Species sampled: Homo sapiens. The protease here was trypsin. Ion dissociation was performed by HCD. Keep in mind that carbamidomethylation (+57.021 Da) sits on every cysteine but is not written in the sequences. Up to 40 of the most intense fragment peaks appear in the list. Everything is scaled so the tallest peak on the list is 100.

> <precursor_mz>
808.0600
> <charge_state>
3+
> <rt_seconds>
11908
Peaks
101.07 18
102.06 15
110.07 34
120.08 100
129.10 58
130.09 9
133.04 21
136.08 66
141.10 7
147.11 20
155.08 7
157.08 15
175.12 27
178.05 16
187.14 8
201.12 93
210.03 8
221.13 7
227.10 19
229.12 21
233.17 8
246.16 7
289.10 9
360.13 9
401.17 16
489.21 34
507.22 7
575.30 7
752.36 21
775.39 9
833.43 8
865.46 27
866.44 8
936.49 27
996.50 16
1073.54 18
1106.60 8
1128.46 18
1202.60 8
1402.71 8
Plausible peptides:
1. DIDGLCQAFSLQ[Deamidated]HALAQSYQR [75%]
2. DIDGLCQAFSLQHALAQSYQR via the M+1 peak [15%]
The extra dalton could be deamidation or an isotope peak.
Precursor neutral mass: 2421.158 Da
Fragment assignments (first sequence): Q immonium 101.07, H immonium 110.07, F immonium 120.08, C(cam) immonium 133.04, Y immonium 136.08, y_1 175.12, a_2 201.12, b_2 229.12, int. CQ 289.10, int. CQA 360.13, b_4 401.17, int. QSYQ 507.22, y_6 752.36, y_13^2 775.39, y_7 865.46, y_8 936.49, y_9 1073.54, y_10 1202.60, y_12 1402.71